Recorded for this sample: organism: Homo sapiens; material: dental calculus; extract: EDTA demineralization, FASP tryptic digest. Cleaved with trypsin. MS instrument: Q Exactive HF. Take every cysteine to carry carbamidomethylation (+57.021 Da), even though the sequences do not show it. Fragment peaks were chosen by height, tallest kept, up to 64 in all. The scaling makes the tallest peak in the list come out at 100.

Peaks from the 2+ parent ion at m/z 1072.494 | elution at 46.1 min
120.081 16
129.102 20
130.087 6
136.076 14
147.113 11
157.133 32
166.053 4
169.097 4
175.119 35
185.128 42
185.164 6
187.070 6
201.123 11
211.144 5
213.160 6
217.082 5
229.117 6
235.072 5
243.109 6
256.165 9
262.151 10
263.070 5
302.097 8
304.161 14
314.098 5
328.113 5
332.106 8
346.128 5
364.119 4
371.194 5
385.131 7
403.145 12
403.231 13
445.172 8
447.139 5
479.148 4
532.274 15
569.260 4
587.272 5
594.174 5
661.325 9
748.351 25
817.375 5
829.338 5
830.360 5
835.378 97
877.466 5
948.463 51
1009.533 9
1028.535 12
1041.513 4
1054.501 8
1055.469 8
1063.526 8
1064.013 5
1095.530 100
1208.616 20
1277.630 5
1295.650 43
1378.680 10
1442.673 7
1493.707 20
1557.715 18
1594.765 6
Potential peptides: {"ALAN[Deamidated]N[Deamidated]TDM[Oxidation]SIFISSEEVER": "80%", "ALAN[Deamidated]NTDM[Oxidation]SIFISSEEVER selected as M+1": "20%"}
Measured neutral mass: 2142.973 Da
Marked peaks, assuming the first: 175.119: y1 +R; 304.161: y2 +E; 403.231: y3 +V; 532.274: y4 +E; 661.325: y5 +E; 748.351: y6 +S; 835.378: y7 +S; 948.463: y8 +I; 1095.530: y9 +F; 1208.616: y10 +I; 1295.650: y11 +S; 1442.673: y12 +M[Oxidation]; 1557.715: y13 +D; 185.128: b2 +AL; 256.165: b3 +A; 371.194: b4 +N[Deamidated]; 587.272: b6 +N[Deamidated]T; 817.375: y7-H2O; 1277.630: y11-H2O; 1378.680: y12-CH4SO; 1493.707: y13-CH4SO; 1594.765: y14-CH4SO; 569.260: b6-H2O; 157.133: a2; 187.070: AN[Deamidated] internal; 201.123: SI internal; 217.082: N[Deamidated]T internal; 229.117: EV internal; 263.070: DM[Oxidation] internal; 302.097: AN[Deamidated]N[Deamidated] internal; 314.098: N[Deamidated]N[Deamidated]T-H2O internal; 328.113: SEE-H2O internal; 332.106: N[Deamidated]N[Deamidated]T internal; 346.128: SEE internal; 364.119: TDM[Oxidation] internal; 403.145: AN[Deamidated]N[Deamidated]T internal; 447.139: N[Deamidated]N[Deamidated]TD internal; 120.081: F immonium